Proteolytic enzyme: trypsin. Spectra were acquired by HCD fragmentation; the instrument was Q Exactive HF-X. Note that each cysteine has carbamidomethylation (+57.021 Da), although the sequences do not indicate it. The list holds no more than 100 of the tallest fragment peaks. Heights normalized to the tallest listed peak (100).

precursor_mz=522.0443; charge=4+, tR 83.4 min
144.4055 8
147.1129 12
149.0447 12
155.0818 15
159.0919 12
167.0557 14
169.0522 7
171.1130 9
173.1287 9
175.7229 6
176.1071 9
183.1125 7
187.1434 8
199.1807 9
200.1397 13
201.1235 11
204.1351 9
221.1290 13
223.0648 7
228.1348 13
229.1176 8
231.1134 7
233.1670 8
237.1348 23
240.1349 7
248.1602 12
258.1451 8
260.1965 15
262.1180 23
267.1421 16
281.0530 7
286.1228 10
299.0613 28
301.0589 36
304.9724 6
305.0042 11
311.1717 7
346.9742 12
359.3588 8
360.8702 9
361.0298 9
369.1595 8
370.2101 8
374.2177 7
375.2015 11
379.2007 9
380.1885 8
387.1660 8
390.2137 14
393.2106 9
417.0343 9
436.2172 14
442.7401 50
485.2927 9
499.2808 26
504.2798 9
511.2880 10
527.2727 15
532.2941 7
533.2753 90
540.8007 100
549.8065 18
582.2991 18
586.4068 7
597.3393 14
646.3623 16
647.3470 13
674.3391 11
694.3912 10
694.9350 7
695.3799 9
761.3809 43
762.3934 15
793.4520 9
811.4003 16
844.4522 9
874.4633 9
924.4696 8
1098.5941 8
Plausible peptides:
- VHSPHVLNLTLIDLPGMTK [secure]
Modified residues: none | Calculated monoisotopic mass: 2084.1452 Da | Cleavages seen: 12 of 18 | Measured neutral mass: 2084.148 Da
Fragment annotation: 147.11 (y(1)), 155.08 (internal PG), 200.14 (internal LN-CO), 201.12 (internal ID-CO), 228.13 (internal LN), 229.12 (internal ID), 237.13 (b(2)), 248.16 (y(2)), 267.14 (y(5)++), 286.12 (internal PGM), 379.20 (y(3)), 436.22 (y(4)), 442.74 (b(8)++), 499.28 (b(9)++), 533.28 (y(5)), 540.80 (b(10)-H2O++), 549.81 (b(10)++), 597.34 (b(11)-H2O++), 646.36 (y(6)), 761.38 (y(7)), 874.46 (y(8)), 1098.59 (b(10))